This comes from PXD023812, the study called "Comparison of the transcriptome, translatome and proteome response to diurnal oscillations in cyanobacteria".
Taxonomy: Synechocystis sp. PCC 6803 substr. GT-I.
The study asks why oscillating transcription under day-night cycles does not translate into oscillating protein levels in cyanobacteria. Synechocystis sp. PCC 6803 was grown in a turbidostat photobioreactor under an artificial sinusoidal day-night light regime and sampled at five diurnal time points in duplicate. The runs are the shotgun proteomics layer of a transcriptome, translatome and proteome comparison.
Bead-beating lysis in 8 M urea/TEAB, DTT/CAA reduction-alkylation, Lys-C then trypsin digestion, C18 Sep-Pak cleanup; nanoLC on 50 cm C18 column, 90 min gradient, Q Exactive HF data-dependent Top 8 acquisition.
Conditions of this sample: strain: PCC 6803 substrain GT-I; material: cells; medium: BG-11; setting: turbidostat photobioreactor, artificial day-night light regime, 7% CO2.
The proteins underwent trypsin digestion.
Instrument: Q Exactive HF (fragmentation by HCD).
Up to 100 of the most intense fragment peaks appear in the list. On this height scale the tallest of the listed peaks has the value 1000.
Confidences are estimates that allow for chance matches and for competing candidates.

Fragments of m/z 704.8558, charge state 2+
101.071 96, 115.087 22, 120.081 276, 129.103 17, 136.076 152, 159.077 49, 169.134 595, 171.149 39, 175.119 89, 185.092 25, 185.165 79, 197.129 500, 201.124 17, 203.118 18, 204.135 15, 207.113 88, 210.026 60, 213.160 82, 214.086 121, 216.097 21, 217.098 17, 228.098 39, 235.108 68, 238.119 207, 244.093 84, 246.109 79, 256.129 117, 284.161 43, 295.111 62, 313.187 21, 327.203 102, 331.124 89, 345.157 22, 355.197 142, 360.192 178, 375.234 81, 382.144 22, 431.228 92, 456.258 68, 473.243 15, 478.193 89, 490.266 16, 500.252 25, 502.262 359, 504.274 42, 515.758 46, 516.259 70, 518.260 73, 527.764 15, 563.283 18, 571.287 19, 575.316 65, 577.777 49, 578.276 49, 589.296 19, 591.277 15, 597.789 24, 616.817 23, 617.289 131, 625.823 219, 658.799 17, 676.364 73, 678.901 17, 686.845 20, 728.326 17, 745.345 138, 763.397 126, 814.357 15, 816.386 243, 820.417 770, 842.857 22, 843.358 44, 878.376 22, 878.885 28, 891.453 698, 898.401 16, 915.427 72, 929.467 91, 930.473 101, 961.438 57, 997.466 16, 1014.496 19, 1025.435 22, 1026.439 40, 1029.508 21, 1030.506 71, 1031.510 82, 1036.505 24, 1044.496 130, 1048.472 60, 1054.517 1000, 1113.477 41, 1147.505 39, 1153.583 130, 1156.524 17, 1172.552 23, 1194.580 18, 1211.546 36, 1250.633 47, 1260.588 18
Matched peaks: 175.119 [y1+]; 375.234 [y3+]; 504.274 [y4+]; 575.316 [y5+]; 676.364 [y6+]; 763.397 [y7+]; 820.417 [y8+]; 891.453 [y9+]; 1054.517 [y10+]; 527.764 [y10++]; 1153.583 [y11+]; 1250.633 [y12+]; 625.823 [y12++]; 159.077 [b2+]; 256.129 [b3+]; 355.197 [b4+]; 518.260 [b5+]; 589.296 [b6+]; 1036.505 [y10-H2O+]; 616.817 [y12-H2O++]; 238.119 [b3-H2O+]; 500.252 [b5-H2O+]; 571.287 [b6-H2O+]; 816.386 [b9-H2O+]; 327.203 [a4+]; 490.266 [a5+]; 169.134 [internal PV-CO]; 185.092 [internal SP]; 197.129 [internal PV]; 201.124 [internal SL]; 207.113 [internal YA-CO]; 216.097 [internal AGS]; 228.098 [internal GST-H2O]; 235.108 [internal YA]; 246.109 [internal GST]; 284.161 [internal SPV]; 360.192 [internal PVY]; 431.228 [internal PVYA]; 136.076 [imm Y]
Proposed peptides:
#1 ASPVYAGSTAESLR (confidence 0.99)
Molecular formula: C60H97N17O22
Source protein: Phycobilisome 32.1 kDa linker polypeptide, phycocyanin-associated, rod 2 (cpcC2, P73204)
Protein's organism: Synechocystis sp.
Measured neutral mass: 1407.697 Da
Specificity: one end was not made by the enzyme
Stretches of unproven order: A1-S2, S12-L13